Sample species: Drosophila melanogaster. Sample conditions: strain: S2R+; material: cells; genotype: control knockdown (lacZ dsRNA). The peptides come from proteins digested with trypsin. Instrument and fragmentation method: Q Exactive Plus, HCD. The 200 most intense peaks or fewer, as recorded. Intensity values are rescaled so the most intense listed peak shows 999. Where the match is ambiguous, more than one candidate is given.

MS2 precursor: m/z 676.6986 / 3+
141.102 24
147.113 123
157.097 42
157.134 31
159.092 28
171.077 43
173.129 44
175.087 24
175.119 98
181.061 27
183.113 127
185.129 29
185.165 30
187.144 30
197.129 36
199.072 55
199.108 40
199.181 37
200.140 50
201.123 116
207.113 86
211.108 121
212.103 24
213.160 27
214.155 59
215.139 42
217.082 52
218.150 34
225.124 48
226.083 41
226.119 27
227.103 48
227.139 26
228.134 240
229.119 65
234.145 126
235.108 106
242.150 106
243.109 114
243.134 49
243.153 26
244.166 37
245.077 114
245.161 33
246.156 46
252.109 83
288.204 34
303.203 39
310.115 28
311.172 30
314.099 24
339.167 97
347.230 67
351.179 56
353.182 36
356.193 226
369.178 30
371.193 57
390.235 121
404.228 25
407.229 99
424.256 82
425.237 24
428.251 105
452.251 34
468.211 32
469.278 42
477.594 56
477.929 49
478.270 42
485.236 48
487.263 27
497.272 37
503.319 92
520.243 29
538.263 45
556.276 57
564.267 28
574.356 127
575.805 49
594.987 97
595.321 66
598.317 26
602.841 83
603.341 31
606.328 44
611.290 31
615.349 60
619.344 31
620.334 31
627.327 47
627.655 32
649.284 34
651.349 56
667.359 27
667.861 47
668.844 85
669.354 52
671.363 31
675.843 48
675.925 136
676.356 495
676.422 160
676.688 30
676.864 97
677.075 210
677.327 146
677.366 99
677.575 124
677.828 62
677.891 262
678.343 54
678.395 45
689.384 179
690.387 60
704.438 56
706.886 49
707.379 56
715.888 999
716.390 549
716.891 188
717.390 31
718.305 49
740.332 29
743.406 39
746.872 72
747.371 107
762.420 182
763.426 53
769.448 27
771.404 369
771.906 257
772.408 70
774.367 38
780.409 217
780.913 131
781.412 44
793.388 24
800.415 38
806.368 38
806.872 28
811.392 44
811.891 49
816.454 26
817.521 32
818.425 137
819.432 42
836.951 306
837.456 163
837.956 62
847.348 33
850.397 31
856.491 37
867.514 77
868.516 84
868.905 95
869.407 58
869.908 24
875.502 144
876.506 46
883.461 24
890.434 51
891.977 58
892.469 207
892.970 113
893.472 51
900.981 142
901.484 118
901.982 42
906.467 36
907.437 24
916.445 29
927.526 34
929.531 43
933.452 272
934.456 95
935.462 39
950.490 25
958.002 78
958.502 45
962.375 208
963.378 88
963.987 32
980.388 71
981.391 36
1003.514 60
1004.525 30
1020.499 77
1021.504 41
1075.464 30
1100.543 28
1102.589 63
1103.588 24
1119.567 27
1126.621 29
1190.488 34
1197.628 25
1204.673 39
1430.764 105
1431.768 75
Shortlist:
1. LNQLEPESNKLGVQMLSK, probability 0.99
Modifications: none
Theoretical neutral mass: 2027.0721 Da
Backbone bonds with an ion: 14 of 17
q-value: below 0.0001
Organism: Drosophila melanogaster
Peak assignments: 147.113 (y1+), 234.145 (y2+), 347.230 (y3+), 478.270 (y4+), 606.328 (y5+), 762.420 (y7+), 875.502 (y8+), 1204.673 (y11+), 602.841 (y11++), 667.359 (y12++), 1430.764 (y13+), 715.888 (y13++), 780.409 (y14++), 836.951 (y15++), 900.981 (y16++), 958.002 (y17++), 228.134 (b2+), 356.193 (b3+), 469.278 (b4+), 598.317 (b5+), 706.886 (y13-H2O++), 707.379 (y13-NH3++), 771.404 (y14-H2O++), 891.977 (y16-H2O++), 892.469 (y16-NH3++), 211.108 (b2-NH3+), 339.167 (b3-NH3+), 452.251 (b4-NH3+), 678.343 (b6-NH3+), 200.140 (a2+), 157.097 (internal GV), 173.129 (internal LS-CO), 183.113 (internal LS-H2O), 199.108 (internal EP-CO), 201.123 (internal LS), 214.155 (internal QL-CO), 215.139 (internal LE-CO), 225.124 (internal LE-H2O), 227.103 (internal EP), 242.150 (internal QL), 243.109 (internal NQ), 243.134 (internal LE), 353.182 (internal QLE-H2O), 371.193 (internal QLE), 485.236 (internal NQLE), 556.276 (internal PESNK), 669.354 (internal PESNKL), 243.153 (internal QL M+1), 603.341 (y11++ M+1), 716.390 (y13++ M+1), 716.891 (y13++ M+2), 717.390 (y13++ M+3), 763.426 (y7+ M+1), 771.906 (y14-H2O++ M+1), 772.408 (y14-H2O++ M+2), 780.913 (y14++ M+1), 781.412 (y14++ M+2), 837.456 (y15++ M+1), 837.956 (y15++ M+2), 876.506 (y8+ M+1), 892.970 (y16-NH3++ M+1), 893.472 (y16-NH3++ M+2), 901.484 (y16++ M+1), 901.982 (y16++ M+2), 958.502 (y17++ M+1), 1431.768 (y13+ M+1)
Another precursor seems to contribute: ESDEKFEDIDEDALSGVK, charge 3, m/z 675.98; its peaks: 217.082 (b2+), 303.203 (y3+), 390.235 (y4+), 503.319 (y5+), 574.356 (y6+), 689.384 (y7+), 818.425 (y8+), 933.452 (y9+), 980.388 (b8+)